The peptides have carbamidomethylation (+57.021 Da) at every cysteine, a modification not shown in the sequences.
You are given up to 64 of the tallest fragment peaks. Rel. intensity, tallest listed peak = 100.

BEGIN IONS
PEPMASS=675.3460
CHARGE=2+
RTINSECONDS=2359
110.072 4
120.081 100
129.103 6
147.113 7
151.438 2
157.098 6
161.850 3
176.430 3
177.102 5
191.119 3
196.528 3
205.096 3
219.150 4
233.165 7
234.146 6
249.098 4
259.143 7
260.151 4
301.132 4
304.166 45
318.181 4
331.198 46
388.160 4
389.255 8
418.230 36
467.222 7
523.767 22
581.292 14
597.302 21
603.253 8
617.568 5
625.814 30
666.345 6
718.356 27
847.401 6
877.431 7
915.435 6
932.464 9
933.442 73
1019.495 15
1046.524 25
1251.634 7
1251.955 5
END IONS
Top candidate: VGFISQHYSPSK (0.99)
PTMs: none; Formula: C62H92N16O18; Calculated mass: 1348.6776 Da; Error: -0.1 ppm; Share of listed intensity explained: 86%; Cleavages seen: 10 of 11; Organism: Homo sapiens; Observed mass: 1348.677 Da
Annotated peaks: [(110.072, "imm(H)"), (120.081, "imm(F)"), (129.103, "a2"), (147.113, "y1"), (157.098, "b2"), (177.102, "int(GF-CO)"), (205.096, "int(GF)"), (234.146, "y2"), (301.132, "int(HY)"), (304.166, "b3"), (318.181, "int(GFI)"), (331.198, "y3"), (388.160, "int(HYS)"), (418.230, "y4"), (467.222, "y8^2+"), (523.767, "y9^2+"), (581.292, "y5"), (597.302, "y10^2+"), (625.814, "y11^2+"), (666.345, "p-H2O^2+"), (718.356, "y6"), (915.435, "b8-NH3"), (932.464, "b8"), (933.442, "y8"), (1019.495, "b9"), (1046.524, "y9")]

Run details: Taxon: Homo sapiens. Fragmentation was carried out by HCD.